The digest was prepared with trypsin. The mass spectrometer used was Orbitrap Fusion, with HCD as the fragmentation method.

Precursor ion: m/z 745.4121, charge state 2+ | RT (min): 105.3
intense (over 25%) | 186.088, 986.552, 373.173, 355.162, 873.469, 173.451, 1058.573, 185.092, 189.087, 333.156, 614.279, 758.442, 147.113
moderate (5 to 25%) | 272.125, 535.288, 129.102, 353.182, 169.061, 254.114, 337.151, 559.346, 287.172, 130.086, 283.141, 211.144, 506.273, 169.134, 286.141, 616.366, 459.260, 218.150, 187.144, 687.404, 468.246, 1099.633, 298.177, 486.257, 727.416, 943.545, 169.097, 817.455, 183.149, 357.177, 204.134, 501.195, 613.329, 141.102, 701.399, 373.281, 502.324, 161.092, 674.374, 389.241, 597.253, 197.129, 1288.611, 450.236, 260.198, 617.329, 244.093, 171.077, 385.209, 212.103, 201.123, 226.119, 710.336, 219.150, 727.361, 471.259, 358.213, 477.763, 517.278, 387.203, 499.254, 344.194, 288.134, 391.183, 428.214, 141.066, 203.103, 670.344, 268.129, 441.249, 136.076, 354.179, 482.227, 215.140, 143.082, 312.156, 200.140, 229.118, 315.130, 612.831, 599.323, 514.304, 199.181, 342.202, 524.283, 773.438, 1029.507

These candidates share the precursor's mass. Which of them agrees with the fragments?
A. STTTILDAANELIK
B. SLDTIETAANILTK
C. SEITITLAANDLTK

STTTILDAANELIK (A).

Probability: 99%
Annotated peaks:
y9	986.552
b4-18	373.173
y8	873.469
b2	189.087
y7	758.442
y1	147.113
b3-18	272.125
y1-18	129.102
y1-17	130.086
y5	616.366
y6	687.404
y10	1099.633
b5-18	486.257
int NEL	357.177
y3	373.281
y4	502.324
a2	161.092
y2	260.198
b2-18	171.077
b4	391.183
int ANEL	428.214
int ANE	315.130
int ILD	342.202